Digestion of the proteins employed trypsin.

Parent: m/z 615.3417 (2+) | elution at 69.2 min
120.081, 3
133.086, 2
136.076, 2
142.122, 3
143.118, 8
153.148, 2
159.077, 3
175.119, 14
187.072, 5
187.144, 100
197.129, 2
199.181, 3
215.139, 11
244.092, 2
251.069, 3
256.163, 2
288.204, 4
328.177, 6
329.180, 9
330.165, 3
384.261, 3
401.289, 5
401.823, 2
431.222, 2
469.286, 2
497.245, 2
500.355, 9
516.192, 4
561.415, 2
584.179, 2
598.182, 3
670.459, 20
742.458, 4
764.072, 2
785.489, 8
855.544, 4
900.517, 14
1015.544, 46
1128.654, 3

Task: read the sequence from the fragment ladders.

The precursor, m/z 615.3417 with charge state 2+, has neutral mass 1228.669 Da.

For the y series, read from the C-terminus and start from water plus a proton (19.018):
y1 175.119: +156.101 = R
y2 288.204: +113.085 = L/I
y3 401.289: +113.085 = L/I
y4 500.355: +99.066 = V
y6 670.459: +170.104 = a gap that could be A + V, or G + L/I
y7 785.489: +115.030 = D
y8 900.517: +115.028 = D
y9 1015.544: +115.027 = D
Remainder from the last y ion to MH+: 214.13 = a gap that could be L/I + T

b ions in order from the N-terminus, measured from a proton (1.007):
b2 215.139: +214.132 = a gap that could be L/I + T
b3 330.165: +115.026 = D

What the steps support is [214.132]DDD[170.104]VLLR; they leave the rest open. L is written for L/I.

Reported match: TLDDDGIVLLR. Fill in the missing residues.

- TL: calculated 214.132, observed 214.132
- GI: calculated 170.106, observed 170.104
Its calculated mass is 1228.666 Da, and the precursor gives 1228.669.

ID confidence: 0.99
Identified fragments:
175.119,y_1
187.144,a_2
197.129,b_2-H2O
215.139,b_2
288.204,y_2
330.165,b_3
384.261,y_3-NH3
401.289,y_3
500.355,y_4
670.459,y_6
785.489,y_7
900.517,y_8
1015.544,y_9